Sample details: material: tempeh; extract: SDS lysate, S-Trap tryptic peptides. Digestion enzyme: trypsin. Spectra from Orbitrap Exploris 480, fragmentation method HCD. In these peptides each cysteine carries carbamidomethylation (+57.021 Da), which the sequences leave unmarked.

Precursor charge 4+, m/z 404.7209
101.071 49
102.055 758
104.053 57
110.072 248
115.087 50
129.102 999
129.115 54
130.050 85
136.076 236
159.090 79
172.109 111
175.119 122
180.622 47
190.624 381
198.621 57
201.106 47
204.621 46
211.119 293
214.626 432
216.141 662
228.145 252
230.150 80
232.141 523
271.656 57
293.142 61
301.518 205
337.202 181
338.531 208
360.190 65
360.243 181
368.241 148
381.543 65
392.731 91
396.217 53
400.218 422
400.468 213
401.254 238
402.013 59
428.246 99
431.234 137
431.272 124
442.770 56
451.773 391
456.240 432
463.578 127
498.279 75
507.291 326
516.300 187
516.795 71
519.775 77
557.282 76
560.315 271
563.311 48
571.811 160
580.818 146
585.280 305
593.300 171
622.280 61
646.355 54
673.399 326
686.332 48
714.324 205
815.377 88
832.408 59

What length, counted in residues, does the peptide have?
The peptide is 14 residues long.

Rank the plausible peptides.
ARPMEETKLEAKGR (high)

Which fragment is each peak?
ion	m/z
y1	175.119
y2	232.141
y3++	180.622
y4	431.272
y4++	216.141
y5	560.315
y6	673.399
y6++	337.202
y7++	401.254
y8++	451.773
y8+++	301.518
y9++	516.300
y10++	580.818
y11+++	431.234
y12+++	463.578
b2	228.145
b4	456.240
b5	585.280
b5++	293.142
b6	714.324
b7	815.377
b10++	593.300
y3-NH3++	172.109
y5-H2O++	271.656
y7-NH3++	392.731
y8-H2O++	442.770
y9-H2O++	507.291
y10-H2O++	571.811
b2-NH3	211.119
b9-H2O++	519.775
a4	428.246
a5	557.282
a6	686.332
prec-H2O++++	400.218
prec-NH3++++	400.468
int(TK)	230.150
imm(E)	102.055
imm(M)	104.053
imm(R)	129.115

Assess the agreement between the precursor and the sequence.
Error in ppm: +2.1 (calculated m/z 404.7201).